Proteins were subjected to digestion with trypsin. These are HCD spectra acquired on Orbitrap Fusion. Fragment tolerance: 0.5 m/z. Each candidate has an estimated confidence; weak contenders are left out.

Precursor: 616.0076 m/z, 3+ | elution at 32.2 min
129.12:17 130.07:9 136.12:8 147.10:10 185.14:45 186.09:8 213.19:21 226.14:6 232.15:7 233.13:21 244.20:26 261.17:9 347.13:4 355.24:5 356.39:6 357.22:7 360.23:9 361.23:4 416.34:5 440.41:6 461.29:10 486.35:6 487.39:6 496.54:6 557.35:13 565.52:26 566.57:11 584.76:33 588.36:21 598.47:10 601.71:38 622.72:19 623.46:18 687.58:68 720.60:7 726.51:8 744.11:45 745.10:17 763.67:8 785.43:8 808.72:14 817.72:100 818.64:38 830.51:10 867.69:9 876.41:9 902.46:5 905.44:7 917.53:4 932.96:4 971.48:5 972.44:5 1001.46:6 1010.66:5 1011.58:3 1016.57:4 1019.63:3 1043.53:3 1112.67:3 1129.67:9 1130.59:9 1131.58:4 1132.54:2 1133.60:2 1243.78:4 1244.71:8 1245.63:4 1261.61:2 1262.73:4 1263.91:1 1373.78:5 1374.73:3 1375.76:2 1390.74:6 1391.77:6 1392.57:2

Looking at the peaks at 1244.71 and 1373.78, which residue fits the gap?
The gap equals 129.07 and corresponds to glutamate (E), which has a residue mass of 129.04.

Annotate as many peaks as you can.
ion	m/z
y1	147.10
y2	244.20
y8	971.48
y8²⁺	486.35
y10	1129.67
y10²⁺	565.52
y11	1244.71
y11²⁺	622.72
y12	1373.78
y12²⁺	687.58
y13²⁺	744.11
y14²⁺	817.72
b2	213.19
b3	360.23
y1-H2O	129.12
y2-H2O	226.14
y3-H2O	355.24
y10-NH3	1112.67
y14-H2O²⁺	808.72
a2	185.14
y11 isotope	1245.63
y12 isotope	1374.73

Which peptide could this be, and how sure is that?
1. LVFLEDGTSQVRKEPK (99%)

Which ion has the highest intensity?
It is y14²⁺ at m/z 817.72: the last 14 residues (FLEDGTSQVRKEPK), charge 2+.

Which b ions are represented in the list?
b2 and b3.

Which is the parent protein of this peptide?
MAP7 domain-containing protein 3 (MAP7D3, Q8IWC1), residues 788 to 803.

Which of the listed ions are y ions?
y1, y2, y8, y10, y11, y12, y13 and y14.